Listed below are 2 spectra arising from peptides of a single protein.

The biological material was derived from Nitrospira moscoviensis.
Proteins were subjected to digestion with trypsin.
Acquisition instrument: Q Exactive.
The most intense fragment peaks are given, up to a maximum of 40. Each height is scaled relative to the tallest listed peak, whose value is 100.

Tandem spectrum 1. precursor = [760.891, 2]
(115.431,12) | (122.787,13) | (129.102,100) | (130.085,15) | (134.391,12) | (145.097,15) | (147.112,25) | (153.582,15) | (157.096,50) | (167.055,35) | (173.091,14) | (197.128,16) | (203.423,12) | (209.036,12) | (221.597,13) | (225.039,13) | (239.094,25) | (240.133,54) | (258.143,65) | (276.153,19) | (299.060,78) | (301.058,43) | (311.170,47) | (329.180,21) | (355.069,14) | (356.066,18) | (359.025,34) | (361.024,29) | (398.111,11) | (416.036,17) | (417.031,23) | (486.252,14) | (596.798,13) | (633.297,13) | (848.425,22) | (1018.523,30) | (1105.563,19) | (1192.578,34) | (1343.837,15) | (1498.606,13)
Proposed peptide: [+43.0058]-ITASSGLSKEEVEK
Estimated confidence: strong
Interpreted peaks: 147.112 = y1; 276.153 = y2; 633.297 = y5; 848.425 = y7; 1018.523 = y9; 1105.563 = y10; 1192.578 = y11; 596.798 = y11++; 157.096 = b1; 258.143 = b2; 329.180 = b3; 130.085 = y1-NH3; 486.252 = y4-H2O; 240.133 = b2-H2O; 311.170 = b3-H2O; 129.102 = a1; 145.097 = int TA-CO; 173.091 = int TA

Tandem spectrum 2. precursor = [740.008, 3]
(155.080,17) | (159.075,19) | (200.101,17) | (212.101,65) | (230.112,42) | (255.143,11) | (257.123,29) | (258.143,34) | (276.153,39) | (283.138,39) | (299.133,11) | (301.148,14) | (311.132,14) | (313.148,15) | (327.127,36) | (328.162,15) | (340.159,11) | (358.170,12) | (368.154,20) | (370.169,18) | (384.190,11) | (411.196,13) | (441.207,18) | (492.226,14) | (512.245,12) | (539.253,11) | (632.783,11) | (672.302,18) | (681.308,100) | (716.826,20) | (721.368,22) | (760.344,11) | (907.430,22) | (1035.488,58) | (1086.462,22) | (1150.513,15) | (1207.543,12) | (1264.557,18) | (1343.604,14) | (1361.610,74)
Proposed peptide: AASATGAQGAAPGGN[+0.9840]GAGETKTDEK
Estimated confidence: very strong
Interpreted peaks: 276.153 = y2; 492.226 = y4; 721.368 = y6; 907.430 = y8; 1035.488 = y10; 1150.513 = y11; 1207.543 = y12; 1264.557 = y13; 632.783 = y13++; 1361.610 = y14; 681.308 = y14++; 716.826 = y15++; 230.112 = b3; 301.148 = b4; 258.143 = y2-H2O; 1343.604 = y14-H2O; 672.302 = y14-H2O++; 212.101 = b3-H2O; 283.138 = b4-H2O; 441.207 = b6-H2O; 512.245 = b7-H2O; 155.080 = int PG; 159.075 = int AS; 200.101 = int AQ; 257.123 = int GAQ; 327.127 = int PGGN[+0.9840]; 328.162 = int AQGA; 358.170 = int TGAQ

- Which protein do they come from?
  Chaperone protein DnaK (dnaK, A0A0K2GDF1).

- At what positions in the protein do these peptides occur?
  ITASSGLSKEEVEK (496-509), AASATGAQGAAPGGNGAGETKTDEK (601-625).

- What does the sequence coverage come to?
  They account for 39 of the protein's 639 residues (6%).